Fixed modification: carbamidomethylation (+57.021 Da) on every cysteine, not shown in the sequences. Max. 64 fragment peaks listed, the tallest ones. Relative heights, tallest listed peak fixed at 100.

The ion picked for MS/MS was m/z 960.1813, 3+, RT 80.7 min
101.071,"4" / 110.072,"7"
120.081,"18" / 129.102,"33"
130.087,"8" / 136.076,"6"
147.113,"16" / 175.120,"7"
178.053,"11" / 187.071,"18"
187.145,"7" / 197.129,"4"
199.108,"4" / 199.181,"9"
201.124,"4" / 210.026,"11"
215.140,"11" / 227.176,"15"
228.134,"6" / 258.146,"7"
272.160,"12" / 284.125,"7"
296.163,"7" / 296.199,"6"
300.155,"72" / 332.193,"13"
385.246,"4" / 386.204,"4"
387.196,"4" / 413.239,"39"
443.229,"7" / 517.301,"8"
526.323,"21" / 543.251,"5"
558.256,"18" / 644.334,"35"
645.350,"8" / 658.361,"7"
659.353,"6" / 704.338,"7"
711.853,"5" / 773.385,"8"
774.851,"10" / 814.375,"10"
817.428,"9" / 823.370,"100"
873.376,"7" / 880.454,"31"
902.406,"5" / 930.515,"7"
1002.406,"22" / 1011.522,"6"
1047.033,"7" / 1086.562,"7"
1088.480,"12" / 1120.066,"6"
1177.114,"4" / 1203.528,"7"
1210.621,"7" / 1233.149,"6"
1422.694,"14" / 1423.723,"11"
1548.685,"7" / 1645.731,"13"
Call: DAIILIFANKQDLPDAMKPHEIQEK at M+1 (prob. 90%)
Monoisotopic mass: 2876.5106 Da
Matched intensity: 42%
Source protein: ADP-ribosylation factor 6 (ARF6, P62330)
Taxon: Homo sapiens
Measured neutral mass: 2877.522 Da (M+1 peak)
Residues whose order the peaks leave open: D1-A2, F7-L13, P14-D15, A16-K18, P19-E21, I22-E24
Assigned peaks: 147.113 (y1); 517.301 (y4); 880.454 (y7); 1210.621 (y10); 1422.694 (y12); 711.853 (y12(2+)); 1120.066 (y19(2+)); 1233.149 (y21(2+)); 187.071 (b2); 300.155 (b3); 413.239 (b4); 526.323 (b5); 129.102 (y1-H2O); 130.087 (y1-NH3); 258.146 (y2-H2O); 386.204 (y3-H2O); 272.160 (a3); 385.246 (a4); 284.125 (internal PDA); 101.071 (Imm-Q); 110.072 (Imm-H); 120.081 (Imm-F)

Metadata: The sample derives from Homo sapiens. The sample: material: colon tissue; method: LC-MS/MS, Q Exactive HF. Digestion protease: trypsin. Precursors were fragmented using HCD.